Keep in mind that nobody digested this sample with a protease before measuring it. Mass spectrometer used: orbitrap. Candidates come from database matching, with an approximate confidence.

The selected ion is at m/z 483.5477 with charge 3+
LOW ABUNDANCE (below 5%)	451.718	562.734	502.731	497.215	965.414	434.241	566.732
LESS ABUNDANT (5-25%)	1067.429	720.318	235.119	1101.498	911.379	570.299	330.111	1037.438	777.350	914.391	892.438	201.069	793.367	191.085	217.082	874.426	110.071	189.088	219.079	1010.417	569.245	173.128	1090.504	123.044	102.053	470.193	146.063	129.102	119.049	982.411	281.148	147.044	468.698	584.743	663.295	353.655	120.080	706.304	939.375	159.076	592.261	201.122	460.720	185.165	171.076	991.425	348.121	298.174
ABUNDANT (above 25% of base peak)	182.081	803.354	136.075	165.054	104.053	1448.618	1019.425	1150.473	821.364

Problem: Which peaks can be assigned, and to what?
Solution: 182.081: y1; 281.148: y2; 502.731: y9^2; 1101.498: y10; 219.079: b2; 348.121: b3; 939.375: b8; 470.193: b8^2; 1010.417: b9; 1067.429: b10; 584.743: b11^2; 201.069: b2-H2O; 330.111: b3-H2O; 1150.473: b11-H2O; 191.085: a2; 911.379: a8; 982.411: a9; 1448.618: parent; 159.076: internal GT; 173.128: internal TV-CO; 189.088: internal SE-CO; 201.122: internal TV; 217.082: internal SE; 235.119: internal PH; 592.261: internal PHYGH; 663.295: internal PHYGHA; 102.053: E immonium; 104.053: M immonium; 110.071: H immonium; 136.075: Y immonium

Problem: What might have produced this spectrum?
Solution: MSEPHYGHAGTVY, probability 99%